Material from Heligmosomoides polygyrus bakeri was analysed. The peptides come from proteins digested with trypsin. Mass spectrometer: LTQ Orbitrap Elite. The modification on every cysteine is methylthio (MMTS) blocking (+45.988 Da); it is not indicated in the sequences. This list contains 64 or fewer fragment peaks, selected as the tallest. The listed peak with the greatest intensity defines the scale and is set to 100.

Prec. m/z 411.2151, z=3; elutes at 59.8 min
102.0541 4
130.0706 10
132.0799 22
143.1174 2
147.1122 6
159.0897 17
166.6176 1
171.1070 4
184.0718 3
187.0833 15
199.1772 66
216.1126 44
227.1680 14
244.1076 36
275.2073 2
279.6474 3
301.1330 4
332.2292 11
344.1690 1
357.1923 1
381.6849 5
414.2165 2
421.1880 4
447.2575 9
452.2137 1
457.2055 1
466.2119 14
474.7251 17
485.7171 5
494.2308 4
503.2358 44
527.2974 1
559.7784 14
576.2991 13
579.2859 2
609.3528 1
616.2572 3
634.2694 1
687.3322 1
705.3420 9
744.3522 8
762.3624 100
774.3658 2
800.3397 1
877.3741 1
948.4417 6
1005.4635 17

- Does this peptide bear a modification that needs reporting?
  None to report.

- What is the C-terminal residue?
  K, that is, lysine.

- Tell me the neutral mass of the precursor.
  1230.623 Da, i.e. (m/z − 1.00728) × 3.

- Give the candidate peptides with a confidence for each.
  IIGWGEEDGKK (99%)

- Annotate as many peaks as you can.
  102.0541 imm E
147.1122 y1
159.0897 imm W
166.6176 y3^2
216.1126 int GW-CO
244.1076 int GW
275.2073 y2
279.6474 y5-H2O^2
332.2292 y3
344.1690 y6-H2O^2
357.1923 int IGW
381.6849 y7^2
414.2165 int IGWG
447.2575 y4
466.2119 y8-NH3^2
474.7251 y8^2
494.2308 y9-H2O^2
503.2358 y9^2
527.2974 b5
559.7784 y10^2
576.2991 y5
687.3322 y6-H2O
705.3420 y6
744.3522 y7-H2O
762.3624 y7
948.4417 y8
1005.4635 y9

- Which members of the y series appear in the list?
  y1, y2, y3, y4, y5, y6, y7, y8, y9 and y10.

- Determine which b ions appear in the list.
  b5.

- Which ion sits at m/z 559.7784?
  The peak at m/z 559.7784 is assigned to y10^2, which represents the last 10 residues (IGWGEEDGKK), charge 2+.

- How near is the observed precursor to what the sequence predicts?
  Since the calculated m/z is 411.2154, the error works out to -0.8 ppm.